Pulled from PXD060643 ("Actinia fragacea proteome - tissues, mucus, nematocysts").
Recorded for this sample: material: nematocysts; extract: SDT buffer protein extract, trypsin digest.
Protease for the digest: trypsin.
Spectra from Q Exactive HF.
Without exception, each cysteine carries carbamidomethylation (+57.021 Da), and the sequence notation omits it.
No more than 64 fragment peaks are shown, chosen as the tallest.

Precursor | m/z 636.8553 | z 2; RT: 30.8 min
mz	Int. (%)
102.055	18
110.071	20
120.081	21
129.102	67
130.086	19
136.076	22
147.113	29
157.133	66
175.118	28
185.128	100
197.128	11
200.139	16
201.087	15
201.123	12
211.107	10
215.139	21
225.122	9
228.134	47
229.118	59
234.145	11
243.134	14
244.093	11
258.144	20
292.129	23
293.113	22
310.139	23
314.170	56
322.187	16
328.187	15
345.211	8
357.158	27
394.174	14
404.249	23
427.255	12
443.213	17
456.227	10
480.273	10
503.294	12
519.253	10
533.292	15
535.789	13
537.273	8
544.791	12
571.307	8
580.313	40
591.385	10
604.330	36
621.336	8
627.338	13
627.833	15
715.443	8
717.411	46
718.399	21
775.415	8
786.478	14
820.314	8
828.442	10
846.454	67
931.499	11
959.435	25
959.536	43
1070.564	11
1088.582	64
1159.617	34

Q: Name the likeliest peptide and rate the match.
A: IAELELAEKEK (0.99)

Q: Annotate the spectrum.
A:
y1 +K	147.113
y3 +KE	404.249
y4 +E	533.292
y5 +A	604.330
y6 +L	717.411
y7 +E	846.454
y8 +L	959.536
y8²⁺	480.273
y9 +E	1088.582
y9²⁺	544.791
y10 +A	1159.617
y10²⁺	580.313
b2 +IA	185.128
b3 +E	314.170
b4 +L	427.255
y1-H2O	129.102
y1-NH3	130.086
y2-H2O	258.144
y7-H2O	828.442
y9-H2O	1070.564
y9-H2O²⁺	535.789
y10-H2O²⁺	571.307
a2	157.133
internal AE	201.087
internal EL-CO	215.139
internal EL-H2O	225.122
internal EL	243.134
internal AELE	443.213
imm(E)	102.055

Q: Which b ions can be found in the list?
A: b2, b3 and b4.